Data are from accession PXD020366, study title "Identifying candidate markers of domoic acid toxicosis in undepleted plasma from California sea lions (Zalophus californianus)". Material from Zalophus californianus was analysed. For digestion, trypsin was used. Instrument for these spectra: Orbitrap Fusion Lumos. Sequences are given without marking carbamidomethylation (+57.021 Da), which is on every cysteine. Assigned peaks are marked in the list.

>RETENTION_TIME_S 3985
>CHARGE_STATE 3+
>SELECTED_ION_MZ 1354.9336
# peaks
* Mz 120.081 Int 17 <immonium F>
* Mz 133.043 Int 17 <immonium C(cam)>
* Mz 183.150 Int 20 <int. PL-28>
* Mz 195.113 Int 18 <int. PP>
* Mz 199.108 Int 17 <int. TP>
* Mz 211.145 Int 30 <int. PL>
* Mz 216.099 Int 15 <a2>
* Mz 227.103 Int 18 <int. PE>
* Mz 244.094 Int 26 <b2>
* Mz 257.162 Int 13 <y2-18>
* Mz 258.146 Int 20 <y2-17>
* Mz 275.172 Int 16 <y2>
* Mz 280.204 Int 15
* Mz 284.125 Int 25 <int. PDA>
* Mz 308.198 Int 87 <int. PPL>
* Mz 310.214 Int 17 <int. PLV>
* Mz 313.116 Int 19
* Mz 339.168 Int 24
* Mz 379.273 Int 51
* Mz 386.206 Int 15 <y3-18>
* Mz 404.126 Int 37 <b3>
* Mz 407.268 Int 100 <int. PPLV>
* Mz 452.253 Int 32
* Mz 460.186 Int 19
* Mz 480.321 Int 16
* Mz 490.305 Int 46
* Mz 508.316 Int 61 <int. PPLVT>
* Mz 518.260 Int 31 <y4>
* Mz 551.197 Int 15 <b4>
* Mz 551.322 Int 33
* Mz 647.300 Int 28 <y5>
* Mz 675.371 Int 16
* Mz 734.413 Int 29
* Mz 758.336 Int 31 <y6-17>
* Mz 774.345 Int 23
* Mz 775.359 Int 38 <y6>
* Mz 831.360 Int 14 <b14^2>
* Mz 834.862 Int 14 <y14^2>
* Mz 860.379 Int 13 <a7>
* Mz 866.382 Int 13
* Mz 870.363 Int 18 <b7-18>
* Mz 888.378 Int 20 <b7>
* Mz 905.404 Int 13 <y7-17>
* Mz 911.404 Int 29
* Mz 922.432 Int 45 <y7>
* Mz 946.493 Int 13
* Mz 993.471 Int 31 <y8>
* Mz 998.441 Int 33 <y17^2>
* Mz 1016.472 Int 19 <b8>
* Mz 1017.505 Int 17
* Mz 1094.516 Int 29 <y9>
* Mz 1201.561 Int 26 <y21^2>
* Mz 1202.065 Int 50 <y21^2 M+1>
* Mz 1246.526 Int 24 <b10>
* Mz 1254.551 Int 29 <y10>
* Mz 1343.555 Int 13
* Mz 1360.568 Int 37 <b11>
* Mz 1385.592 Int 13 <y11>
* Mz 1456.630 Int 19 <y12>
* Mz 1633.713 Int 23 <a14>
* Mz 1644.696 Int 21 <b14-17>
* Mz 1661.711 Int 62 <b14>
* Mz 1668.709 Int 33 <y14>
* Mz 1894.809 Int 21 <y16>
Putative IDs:
#1 NECFLSHKDDNPGFPPLVTPEPDAMCTAFQENEQK | 0.99
Mods: only the fixed ones | Calculated monoisotopic mass: 4061.7870 Da | Matched intensity: 76% | Bond coverage: 21 of 34 | Organism: Zalophus californianus | Residues the ladder does not order: N1-E2, L5-H7, P12-F14, P15-V18, P20-E21, P22-D23, N32-E33, Q34-K35